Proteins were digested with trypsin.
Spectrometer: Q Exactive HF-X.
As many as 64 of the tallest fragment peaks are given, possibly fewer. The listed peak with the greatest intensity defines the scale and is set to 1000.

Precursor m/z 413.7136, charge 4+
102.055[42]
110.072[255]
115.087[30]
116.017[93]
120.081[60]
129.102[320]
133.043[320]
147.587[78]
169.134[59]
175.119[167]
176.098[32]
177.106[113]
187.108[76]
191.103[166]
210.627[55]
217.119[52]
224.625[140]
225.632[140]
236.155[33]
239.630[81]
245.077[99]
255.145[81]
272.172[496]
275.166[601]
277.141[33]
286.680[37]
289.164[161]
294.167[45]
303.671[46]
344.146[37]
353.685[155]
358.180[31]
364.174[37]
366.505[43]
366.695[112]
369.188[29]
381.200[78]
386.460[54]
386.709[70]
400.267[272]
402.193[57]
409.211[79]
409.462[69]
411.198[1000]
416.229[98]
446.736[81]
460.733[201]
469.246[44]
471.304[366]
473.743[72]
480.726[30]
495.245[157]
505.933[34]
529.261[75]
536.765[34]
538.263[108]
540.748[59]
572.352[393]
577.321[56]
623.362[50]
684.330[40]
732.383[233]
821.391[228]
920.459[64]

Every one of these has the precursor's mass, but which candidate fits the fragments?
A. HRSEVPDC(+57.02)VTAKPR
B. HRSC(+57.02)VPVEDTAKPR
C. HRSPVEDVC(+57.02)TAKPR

C, sequence HRSPVEDVC(+57.02)TAKPR. b and y ions matched: 17 for A, 12 for B and 25 for C.

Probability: 99%
Peak labels: b7 2+ (411.198), y2 (272.172), y5 (572.352), y4 (471.304), Imm-C(cam) (133.043), y3 (400.267), Imm-H (110.072), y6 (732.383), b7 (821.391), b8 2+ (460.733), y1 (175.119), b3 2+ (191.103), b5 2+ (289.164), b6 2+ (353.685), y6 2+ (366.695), y9 2+ (538.263), internal ED (245.077), y7 2+ (416.229), y2-NH3 (255.145), b4 2+ (239.630), precursor-H2O 4+ (409.211), b2 2+ (147.587), b3 (381.200), y9-H2O 2+ (529.261), y8 2+ (473.743), precursor-NH3 4+ (409.462), b8 (920.459), b9 2+ (540.748), b7-H2O 2+ (402.193), b5 (577.321), b2 (294.167), Imm-E (102.055), b3-NH3 (364.174), internal VED (344.146), y5 2+ (286.680), y4 2+ (236.155), b2-NH3 (277.141), y6-NH3 2+ (358.180)